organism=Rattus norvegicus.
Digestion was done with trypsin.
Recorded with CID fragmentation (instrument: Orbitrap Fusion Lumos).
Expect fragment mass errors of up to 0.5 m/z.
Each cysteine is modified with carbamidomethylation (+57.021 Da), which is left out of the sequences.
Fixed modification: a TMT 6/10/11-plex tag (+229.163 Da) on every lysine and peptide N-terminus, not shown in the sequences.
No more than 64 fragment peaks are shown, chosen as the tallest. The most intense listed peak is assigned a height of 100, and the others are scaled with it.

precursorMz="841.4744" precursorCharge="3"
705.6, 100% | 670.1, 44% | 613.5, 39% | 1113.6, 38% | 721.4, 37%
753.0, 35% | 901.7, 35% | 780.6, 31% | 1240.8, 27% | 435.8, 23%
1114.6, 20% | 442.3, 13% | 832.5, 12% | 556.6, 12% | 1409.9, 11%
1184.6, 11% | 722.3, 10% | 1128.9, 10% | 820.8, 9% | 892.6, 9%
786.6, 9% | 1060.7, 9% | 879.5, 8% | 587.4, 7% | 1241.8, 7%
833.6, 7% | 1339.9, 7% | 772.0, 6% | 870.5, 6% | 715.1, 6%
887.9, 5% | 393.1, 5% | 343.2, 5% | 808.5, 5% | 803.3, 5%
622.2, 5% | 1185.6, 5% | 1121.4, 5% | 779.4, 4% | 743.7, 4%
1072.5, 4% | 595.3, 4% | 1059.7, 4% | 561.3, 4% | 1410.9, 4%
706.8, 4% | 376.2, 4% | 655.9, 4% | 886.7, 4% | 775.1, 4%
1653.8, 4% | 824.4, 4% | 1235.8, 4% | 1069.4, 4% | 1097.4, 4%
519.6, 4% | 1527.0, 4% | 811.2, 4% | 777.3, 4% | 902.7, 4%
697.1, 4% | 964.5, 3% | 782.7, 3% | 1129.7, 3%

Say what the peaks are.
435.8 (b4++), 556.6 (b6++), 587.4 (b1), 613.5 (b7++), 670.1 (b8++), 705.6 (b9++), 721.4 (y6), 722.3 (y6 M+1), 753.0 (b17+++), 786.6 (b18+++), 870.5 (b4), 892.6 (b13-H2O++), 901.7 (b13++), 1113.6 (y10), 1114.6 (y10 M+1), 1128.9 (b17++), 1184.6 (y11), 1185.6 (y11 M+1), 1409.9 (b9), 1410.9 (b9 M+1)

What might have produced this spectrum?
1. KPADLQNLAPGTHPPFITF | very high